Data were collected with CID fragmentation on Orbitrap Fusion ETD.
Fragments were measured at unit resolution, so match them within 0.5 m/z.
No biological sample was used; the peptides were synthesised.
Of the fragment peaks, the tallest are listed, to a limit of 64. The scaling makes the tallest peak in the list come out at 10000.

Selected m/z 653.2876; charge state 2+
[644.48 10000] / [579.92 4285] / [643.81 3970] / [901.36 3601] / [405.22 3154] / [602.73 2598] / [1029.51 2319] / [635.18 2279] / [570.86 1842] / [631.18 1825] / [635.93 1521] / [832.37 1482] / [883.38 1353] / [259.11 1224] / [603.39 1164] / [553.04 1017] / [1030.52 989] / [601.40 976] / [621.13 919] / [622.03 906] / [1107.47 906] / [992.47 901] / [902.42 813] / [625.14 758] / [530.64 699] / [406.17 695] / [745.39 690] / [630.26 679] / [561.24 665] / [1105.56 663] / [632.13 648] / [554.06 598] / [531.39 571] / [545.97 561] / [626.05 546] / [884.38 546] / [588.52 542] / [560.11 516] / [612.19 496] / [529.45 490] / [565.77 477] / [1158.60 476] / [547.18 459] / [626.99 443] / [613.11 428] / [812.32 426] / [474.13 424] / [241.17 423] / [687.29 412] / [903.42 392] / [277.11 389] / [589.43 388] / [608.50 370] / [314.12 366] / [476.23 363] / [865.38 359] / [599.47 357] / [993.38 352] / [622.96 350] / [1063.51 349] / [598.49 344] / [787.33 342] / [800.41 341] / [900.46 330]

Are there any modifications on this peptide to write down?
Yes, specifically carbamidomethylation on C4.

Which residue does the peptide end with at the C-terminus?
Residue: glutamate (E).

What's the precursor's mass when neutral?
Neutral mass = 2 × (m/z − 1.00728) = 1304.561 Da.

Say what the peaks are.
277.11 (y2 +EE) | 405.22 (y3 +K) | 601.40 (y5 +PV) | 745.39 (y7 +SG) | 832.37 (y8 +S) | 992.47 (y9 +C(+57.02)) | 1107.47 (y10 +D) | 602.73 (y11(2+) +P) | 314.12 (b3 +TPD) | 474.13 (b4 +C(+57.02)) | 561.24 (b5 +S) | 901.36 (b9) | 1029.51 (b10 +K) | 1158.60 (b11 +E) | 579.92 (b11(2+)) | 259.11 (y2-18) | 630.26 (b6-18) | 687.29 (b7-18) | 883.38 (b9-18) | 644.48 (parent-18(2+)) | 406.17 (y3 13C) | 884.38 (b9-18 13C) | 902.42 (b9 13C) | 993.38 (y9 13C) | 1030.52 (b10 13C)

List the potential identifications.
TPDC(+57.02)SSGPVKEE
ID confidence: confident, 99%
Lower-ranked matches: n/a

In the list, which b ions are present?
b3, b4, b5, b9, b10 and b11.